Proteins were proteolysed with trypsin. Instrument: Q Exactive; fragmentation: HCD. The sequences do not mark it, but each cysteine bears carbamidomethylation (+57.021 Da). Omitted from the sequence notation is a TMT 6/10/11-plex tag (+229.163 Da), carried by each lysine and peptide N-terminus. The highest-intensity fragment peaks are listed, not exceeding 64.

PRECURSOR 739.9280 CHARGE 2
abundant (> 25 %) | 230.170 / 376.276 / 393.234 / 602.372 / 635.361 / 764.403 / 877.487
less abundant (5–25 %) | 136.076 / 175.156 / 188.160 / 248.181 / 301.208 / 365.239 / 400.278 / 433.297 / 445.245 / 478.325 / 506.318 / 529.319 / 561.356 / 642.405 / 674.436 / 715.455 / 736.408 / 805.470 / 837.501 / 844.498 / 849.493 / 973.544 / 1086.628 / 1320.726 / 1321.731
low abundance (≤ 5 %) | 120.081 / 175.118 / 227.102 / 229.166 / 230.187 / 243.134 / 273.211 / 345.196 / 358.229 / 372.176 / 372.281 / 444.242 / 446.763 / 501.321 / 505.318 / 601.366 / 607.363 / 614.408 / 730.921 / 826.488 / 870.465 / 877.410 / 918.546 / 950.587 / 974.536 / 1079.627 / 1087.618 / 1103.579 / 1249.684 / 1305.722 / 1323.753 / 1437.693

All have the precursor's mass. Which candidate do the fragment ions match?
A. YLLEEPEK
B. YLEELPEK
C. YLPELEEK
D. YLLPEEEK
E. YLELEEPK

YLEELPEK, option B.

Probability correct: 99%
Interpreted peaks:
  376.28 y1+ +K
  505.32 y2+ +E
  602.37 y3+ +P
  715.46 y4+ +L
  358.23 y4++
  844.50 y5+ +E
  973.54 y6+ +E
  1086.63 y7+ +L
  393.23 b1+ +Y
  506.32 b2+ +L
  635.36 b3+ +E
  764.40 b4+ +E
  877.49 b5+ +L
  974.54 b6+ +P
  1103.58 b7+ +E
  826.49 y5-H2O+
  365.24 a1+
  478.33 a2+
  607.36 a3+
  736.41 a4+
  849.49 a5+
  730.92 precursor-H2O++
  227.10 PE internal
  243.13 LE internal
  372.18 LEE internal
  136.08 imm Y
  230.17 tag ion
Likely also present: AVEIYIQGK/2 at m/z 739.95, with b2+ 400.28, y2+ 433.30, b3+ 529.32, y3+ 561.36, b4+ 642.41, y4+ 674.44, b5+ 805.47, y5+ 837.50, b6+ 918.55, y6+ 950.59, y7+ 1079.63